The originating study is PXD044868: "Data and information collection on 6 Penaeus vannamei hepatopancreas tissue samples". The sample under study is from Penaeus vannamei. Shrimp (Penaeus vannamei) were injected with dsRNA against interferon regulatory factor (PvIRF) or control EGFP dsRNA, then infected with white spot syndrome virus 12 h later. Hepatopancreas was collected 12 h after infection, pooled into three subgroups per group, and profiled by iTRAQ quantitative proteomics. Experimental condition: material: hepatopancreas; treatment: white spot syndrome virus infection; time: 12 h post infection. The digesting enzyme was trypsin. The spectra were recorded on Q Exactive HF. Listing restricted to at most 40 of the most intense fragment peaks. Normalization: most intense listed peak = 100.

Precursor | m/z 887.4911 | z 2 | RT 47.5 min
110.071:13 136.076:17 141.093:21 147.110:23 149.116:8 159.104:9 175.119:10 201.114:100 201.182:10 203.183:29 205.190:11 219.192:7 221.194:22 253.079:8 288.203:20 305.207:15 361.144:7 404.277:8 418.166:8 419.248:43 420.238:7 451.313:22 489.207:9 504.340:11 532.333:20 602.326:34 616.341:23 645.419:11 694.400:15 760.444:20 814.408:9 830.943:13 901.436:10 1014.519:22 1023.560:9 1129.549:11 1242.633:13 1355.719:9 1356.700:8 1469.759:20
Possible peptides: {"(itraq8)-NILDLSPDAQDRL": "99%"}
Mods: an iTRAQ 8-plex tag on the N-terminus; Elemental formula: C69[13C]7H128N21[15N]O26; Intensity explained: 37%; Backbone bonds with an ion: 8 of 12; Measured neutral mass: 1772.968 Da; Specificity: one end was not made by the enzyme; Order not shown by the fragments: P7-D8, A9-D11, R12-L13
Fragment ions: 288.203 is y2 | 419.248 is b1 | 504.340 is a2 | 532.333 is b2 | 602.326 is y5 | 645.419 is b3 | 760.444 is b4 | 814.408 is y7 | 901.436 is y8 | 1014.519 is y9 | 1129.549 is y10 | 1242.633 is y11 | 1355.719 is y12 | 1469.759 is b11-NH3